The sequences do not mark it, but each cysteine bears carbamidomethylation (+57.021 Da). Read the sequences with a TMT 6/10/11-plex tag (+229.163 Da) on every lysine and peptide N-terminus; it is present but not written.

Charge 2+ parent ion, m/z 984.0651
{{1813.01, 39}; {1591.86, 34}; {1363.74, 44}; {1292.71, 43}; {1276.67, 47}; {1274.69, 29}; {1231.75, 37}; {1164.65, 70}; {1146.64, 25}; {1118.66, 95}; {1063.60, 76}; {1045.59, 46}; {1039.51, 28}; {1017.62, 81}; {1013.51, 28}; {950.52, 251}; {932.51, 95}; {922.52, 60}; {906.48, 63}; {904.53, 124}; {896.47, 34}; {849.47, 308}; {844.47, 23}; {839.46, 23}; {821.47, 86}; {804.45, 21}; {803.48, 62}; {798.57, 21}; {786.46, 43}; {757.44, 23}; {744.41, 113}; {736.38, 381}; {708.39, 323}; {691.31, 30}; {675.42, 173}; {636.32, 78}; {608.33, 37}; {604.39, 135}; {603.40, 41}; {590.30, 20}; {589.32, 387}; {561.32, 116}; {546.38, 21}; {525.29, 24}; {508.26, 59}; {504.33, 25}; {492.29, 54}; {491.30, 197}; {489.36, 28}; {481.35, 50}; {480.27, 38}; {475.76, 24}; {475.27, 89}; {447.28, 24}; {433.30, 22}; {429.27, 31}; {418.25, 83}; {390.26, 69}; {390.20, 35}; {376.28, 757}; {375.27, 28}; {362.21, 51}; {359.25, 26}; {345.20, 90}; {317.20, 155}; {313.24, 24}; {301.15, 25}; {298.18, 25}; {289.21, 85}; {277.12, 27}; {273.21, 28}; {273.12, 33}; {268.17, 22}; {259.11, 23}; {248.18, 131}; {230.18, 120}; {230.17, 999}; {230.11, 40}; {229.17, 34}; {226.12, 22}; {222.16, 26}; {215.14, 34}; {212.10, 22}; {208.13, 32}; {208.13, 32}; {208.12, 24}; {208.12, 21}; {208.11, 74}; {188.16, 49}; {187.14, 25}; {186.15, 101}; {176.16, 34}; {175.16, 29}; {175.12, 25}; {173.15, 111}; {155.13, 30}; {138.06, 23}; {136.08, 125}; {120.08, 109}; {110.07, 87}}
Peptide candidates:
  STGNFLTLTQAIDK [0.99]
Bonds covered: 13 of 13 | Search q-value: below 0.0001 | Taxon: Homo sapiens | Neutral mass: 1966.116 Da | Stretches of unproven order: none
Marked peaks: 230.17 cleaved tag, 376.28 y1, 589.32 b4, 736.38 b5, 708.39 a5, 849.47 b6, 950.52 b7, 491.30 y2, 675.42 y4, 317.20 b1, 604.39 y3, 904.53 y6, 561.32 a4, 120.08 F immonium, 1118.66 y8, 932.51 b7-18, 475.27 b3, 821.47 a6, 289.21 a1, 418.25 b2, 1017.62 y7, 1063.60 b8, 1164.65 b9, 390.26 a2, 803.48 y5, 922.52 a7, 362.21 internal-FLT, 1045.59 b8-18, 1363.74 b11, 1292.71 b10, 786.46 y5-17, 230.11 internal-TQ, 1231.75 y9, 215.14 internal-LT, 1591.86 b13, 273.12 internal-TGN, 429.27 internal-LTLT, 1274.69 b10-18, 359.25 y1-17, 301.15 internal-TQA, 1146.64 b9-18, 187.14 internal-LT-28, 447.28 a3, 212.10 internal-TQ-18

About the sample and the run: The sample was prepared from Homo sapiens. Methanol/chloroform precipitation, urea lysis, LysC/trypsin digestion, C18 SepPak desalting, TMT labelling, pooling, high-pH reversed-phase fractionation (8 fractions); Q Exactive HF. Recorded for this sample: run type: fraction series; material: cells; fraction: 6. Protein digestion was performed with trypsin. Instrument: Q Exactive HF, HCD.